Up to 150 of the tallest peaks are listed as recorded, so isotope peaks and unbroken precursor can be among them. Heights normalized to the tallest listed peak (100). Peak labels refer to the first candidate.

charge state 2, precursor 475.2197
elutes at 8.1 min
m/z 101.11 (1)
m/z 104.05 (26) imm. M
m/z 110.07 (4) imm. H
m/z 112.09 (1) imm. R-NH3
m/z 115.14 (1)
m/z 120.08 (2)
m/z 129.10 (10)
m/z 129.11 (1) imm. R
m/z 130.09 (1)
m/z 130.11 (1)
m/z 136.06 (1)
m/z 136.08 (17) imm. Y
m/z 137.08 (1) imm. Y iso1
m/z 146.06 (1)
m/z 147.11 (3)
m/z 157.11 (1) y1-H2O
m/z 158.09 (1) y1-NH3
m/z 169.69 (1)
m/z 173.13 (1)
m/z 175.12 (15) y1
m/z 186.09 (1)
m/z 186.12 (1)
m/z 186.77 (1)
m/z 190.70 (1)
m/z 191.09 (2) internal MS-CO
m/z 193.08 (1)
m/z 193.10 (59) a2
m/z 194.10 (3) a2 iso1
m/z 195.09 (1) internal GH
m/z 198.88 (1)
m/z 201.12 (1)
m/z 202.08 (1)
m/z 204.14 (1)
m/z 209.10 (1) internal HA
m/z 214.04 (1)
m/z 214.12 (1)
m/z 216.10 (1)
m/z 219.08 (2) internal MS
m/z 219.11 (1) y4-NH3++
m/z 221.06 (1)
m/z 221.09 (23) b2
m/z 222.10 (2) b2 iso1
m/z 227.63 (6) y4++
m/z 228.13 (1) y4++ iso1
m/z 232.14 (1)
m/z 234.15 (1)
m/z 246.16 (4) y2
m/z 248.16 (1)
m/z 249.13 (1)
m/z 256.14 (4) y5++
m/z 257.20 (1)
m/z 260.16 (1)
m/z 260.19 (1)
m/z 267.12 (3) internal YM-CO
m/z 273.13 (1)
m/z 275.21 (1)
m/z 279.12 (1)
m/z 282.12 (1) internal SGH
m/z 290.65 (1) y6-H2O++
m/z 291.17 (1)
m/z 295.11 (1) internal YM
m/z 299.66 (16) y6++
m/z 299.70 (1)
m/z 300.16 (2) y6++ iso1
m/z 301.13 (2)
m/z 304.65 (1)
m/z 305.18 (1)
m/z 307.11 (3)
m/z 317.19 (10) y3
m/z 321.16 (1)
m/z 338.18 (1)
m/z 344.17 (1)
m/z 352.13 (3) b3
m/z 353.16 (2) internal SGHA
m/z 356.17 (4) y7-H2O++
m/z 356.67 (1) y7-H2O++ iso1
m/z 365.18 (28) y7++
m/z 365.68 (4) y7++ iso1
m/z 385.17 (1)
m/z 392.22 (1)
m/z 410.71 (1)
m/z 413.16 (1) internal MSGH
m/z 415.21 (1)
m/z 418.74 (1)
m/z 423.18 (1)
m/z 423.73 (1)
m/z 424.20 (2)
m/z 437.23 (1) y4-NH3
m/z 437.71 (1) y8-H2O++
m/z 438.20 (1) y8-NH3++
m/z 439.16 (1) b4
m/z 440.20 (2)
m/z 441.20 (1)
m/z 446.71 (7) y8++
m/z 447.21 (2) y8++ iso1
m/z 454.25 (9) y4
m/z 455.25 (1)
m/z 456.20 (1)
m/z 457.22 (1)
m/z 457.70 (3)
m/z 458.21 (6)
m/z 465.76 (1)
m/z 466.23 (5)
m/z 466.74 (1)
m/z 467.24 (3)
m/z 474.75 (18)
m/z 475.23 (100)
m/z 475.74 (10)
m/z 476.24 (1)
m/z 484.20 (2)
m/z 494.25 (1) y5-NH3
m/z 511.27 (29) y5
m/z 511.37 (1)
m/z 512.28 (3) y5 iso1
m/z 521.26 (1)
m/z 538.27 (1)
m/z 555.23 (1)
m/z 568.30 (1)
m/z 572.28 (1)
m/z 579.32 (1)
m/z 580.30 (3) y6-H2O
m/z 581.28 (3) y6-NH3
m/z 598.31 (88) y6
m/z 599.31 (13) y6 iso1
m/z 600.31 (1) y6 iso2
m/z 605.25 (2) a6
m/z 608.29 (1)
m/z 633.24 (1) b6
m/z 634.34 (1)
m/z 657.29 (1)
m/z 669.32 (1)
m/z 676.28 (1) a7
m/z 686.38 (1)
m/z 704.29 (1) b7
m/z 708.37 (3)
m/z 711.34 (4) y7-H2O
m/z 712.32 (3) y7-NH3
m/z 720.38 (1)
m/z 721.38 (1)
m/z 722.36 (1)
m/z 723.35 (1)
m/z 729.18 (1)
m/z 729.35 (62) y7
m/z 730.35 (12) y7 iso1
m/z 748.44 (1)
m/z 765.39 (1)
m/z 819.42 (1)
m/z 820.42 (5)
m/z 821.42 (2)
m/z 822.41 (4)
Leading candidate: GYMSGHAAR
Conf.: very high
Elemental formula: C39H60N14O12S; Monoisotopic mass: 948.4236 Da; Precursor error: +1.3 ppm; Matched intensity: 67%; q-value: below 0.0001; Source protein: Phosphoribosylaminoimidazole-succinocarboxamide synthase (purC, F0REJ8); Protein's organism: Cellulophaga lytica; Order not fixed by the main ion series: none
Likely also present: KGMIETSGK (2+), giving y1 147.11, b2 186.12, y2 204.14, y3 291.17, y4 392.22, y6 634.34, y7 765.39, y8 822.41

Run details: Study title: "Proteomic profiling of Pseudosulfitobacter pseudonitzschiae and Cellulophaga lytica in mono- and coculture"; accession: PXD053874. The study covers Cellulophaga lytica and Pseudosulfitobacter pseudonitzschiae. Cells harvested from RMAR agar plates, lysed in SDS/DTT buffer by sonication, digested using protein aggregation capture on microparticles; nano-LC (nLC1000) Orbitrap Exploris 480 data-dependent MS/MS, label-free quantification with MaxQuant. Protein cleavage by trypsin. Mass spectrometer Orbitrap Exploris 480, fragmentation HCD.